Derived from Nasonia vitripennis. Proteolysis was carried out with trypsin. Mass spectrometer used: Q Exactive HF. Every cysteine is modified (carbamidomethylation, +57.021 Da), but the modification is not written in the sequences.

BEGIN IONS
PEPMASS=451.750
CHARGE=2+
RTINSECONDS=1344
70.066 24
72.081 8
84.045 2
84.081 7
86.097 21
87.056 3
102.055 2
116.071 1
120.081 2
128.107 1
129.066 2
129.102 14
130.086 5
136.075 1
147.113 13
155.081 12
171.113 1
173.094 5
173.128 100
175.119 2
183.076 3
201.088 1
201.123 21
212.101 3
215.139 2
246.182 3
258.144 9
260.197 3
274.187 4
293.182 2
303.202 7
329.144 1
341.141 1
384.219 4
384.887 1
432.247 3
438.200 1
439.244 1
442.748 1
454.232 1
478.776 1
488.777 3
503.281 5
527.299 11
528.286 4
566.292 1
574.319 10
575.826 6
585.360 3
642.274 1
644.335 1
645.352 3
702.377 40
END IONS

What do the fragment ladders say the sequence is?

The precursor's neutral mass is 901.485 Da, given m/z 451.750 and charge 2+.

From a start of water plus a proton (19.018), the y ions read from the C-terminal end:
y1 147.113: +128.095 = K
y2 246.182: +99.069 = V
y3 303.202: +57.020 = G
y4 432.247: +129.045 = E
y5 503.281: +71.034 = A
y6 574.319: +71.038 = A
y7 645.352: +71.033 = A
y8 702.377: +57.025 = G
From the last y ion to the whole peptide (MH+): 200.12 = possibly L/I + S, or T + V

b series | from N-terminus | start H+ (1.007):
b2 201.123: +200.116 = possibly L/I + S, or T + V
b3 258.144: +57.021 = G

From these steps alone: (200.116 Da)GAAAEGVK.

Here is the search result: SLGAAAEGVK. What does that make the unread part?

The gap of 200.116 is SL, calculated 200.116.
Calculated mass 901.487 Da; observed 901.485 Da.

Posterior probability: 99%
Annotated peaks: Imm-V (72.08), Imm-E-H2O (84.05), Imm-K-NH3 (84.08), Imm-L/I (86.10), Imm-E (102.06), internal GA (129.07), y1-H2O (129.10), y1-NH3 (130.09), y1 (147.11), internal LG (171.11), a2 (173.13), internal AE-H2O (183.08), internal AE (201.09), b2 (201.12), y2 (246.18), b3 (258.14), y3 (303.20), internal AAEG (329.14), y4 (432.25), parent-H2O^2 (442.75), y5 (503.28), y6 (574.32), y7 (645.35), y8 (702.38)